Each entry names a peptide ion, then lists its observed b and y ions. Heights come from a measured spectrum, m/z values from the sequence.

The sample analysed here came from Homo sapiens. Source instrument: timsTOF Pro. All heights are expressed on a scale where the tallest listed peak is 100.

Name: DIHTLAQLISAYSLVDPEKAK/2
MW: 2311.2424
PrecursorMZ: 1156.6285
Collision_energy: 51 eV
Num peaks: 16
229.12 24 b(2)
346.24 64 y(3)
366.18 42 b(3)
467.22 32 b(4)
475.29 22 y(4)
572.34 97 y(5)
580.31 57 b(5)
651.35 27 b(6)
687.37 28 y(6)
779.40 24 b(7)
786.44 30 y(7)
892.49 53 b(8)
1005.57 100 b(9)
1149.61 39 y(10)
1163.64 74 b(11)
1326.71 57 b(12)

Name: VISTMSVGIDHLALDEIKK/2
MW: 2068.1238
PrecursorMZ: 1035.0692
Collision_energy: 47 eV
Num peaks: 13
275.21 100 y(2)
388.29 63 y(3)
517.33 60 y(4)
532.28 17 b(5)
632.36 35 y(5)
718.38 73 b(7)
745.45 62 y(6)
775.40 19 b(8)
816.48 79 y(7)
1003.51 19 b(10)
1066.63 33 y(9)
1253.66 17 b(12)
1351.76 75 y(12)

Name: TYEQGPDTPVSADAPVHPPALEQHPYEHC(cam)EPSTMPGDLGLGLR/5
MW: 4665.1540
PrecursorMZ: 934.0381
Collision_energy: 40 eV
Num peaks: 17
265.12 42 b(2)
345.22 63 y(3)
394.16 7 b(3)
449.26 100 y(9)++
514.78 22 y(10)++
515.33 26 y(5)
522.22 15 b(4)
579.24 17 b(5)
628.41 43 y(6)
657.35 45 y(13)++
801.88 18 y(15)++
892.37 26 b(8)
897.52 29 y(9)
934.94 13 y(17)++
1016.47 13 y(18)++
1028.56 20 y(10)
1612.72 6 b(29)++

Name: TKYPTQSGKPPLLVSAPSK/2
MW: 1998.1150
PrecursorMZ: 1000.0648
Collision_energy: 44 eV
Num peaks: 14
331.20 73 y(3)
393.21 44 b(3)
402.23 50 y(4)
489.27 100 y(5)
588.34 26 y(6)
591.31 21 b(5)
701.42 48 y(7)
719.37 44 b(6)
806.40 55 b(7)
991.52 45 b(9)
1008.61 22 y(10)
1136.70 47 y(11)
1280.76 22 y(13)
1509.86 27 y(15)

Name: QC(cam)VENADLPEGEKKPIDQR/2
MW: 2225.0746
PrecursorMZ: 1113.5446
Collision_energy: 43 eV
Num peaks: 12
303.18 100 y(2)
418.20 69 y(3)
628.34 72 y(5)
702.29 58 b(6)
756.44 15 y(6)
817.31 74 b(7)
884.53 17 y(7)
930.40 35 b(8)
1213.52 15 b(11)
1296.69 32 y(11)
1409.77 17 y(12)
1524.80 37 y(13)

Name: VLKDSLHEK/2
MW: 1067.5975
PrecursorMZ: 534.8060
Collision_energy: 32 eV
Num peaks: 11
276.16 44 y(2)
413.21 100 y(3)
456.28 35 b(4)
526.30 11 y(4)
543.31 20 b(5)
613.33 64 y(5)
728.36 87 y(6)
793.46 18 b(7)
856.45 56 y(7)
922.50 24 b(8)
969.54 21 y(8)